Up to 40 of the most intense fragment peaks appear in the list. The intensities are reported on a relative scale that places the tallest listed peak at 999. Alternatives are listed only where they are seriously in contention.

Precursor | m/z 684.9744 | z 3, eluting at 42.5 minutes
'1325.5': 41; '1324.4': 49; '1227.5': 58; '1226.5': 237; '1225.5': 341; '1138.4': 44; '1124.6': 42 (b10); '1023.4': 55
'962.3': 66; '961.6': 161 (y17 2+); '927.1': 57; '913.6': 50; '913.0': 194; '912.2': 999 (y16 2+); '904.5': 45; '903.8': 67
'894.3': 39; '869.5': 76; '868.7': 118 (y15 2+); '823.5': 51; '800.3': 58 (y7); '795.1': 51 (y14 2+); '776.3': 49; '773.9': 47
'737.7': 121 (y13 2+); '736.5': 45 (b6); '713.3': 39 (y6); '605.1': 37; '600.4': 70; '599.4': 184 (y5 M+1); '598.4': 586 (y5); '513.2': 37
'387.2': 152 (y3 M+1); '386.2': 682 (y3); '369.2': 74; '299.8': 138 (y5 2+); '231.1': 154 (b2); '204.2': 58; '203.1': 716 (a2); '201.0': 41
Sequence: MVSFDRPGYAESDPDPNR
Confidence in the match: 99%
Modifications: none
Error: +0.3 ppm
Peptide ends: one end was not made by the enzyme

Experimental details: Sample organism: Arabidopsis thaliana. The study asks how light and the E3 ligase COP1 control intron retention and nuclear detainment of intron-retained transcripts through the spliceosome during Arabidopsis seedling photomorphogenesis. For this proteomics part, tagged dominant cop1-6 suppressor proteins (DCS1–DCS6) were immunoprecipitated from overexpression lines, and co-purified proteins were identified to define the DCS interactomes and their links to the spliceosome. Sample details: genotype: DCS6 overexpression (YFP tag); treatment: immunoprecipitation bait DCS6 (YFP tag). Digestion protease: trypsin. Data were collected with HCD fragmentation on Orbitrap Fusion. Expect fragment mass errors of up to 0.5 m/z.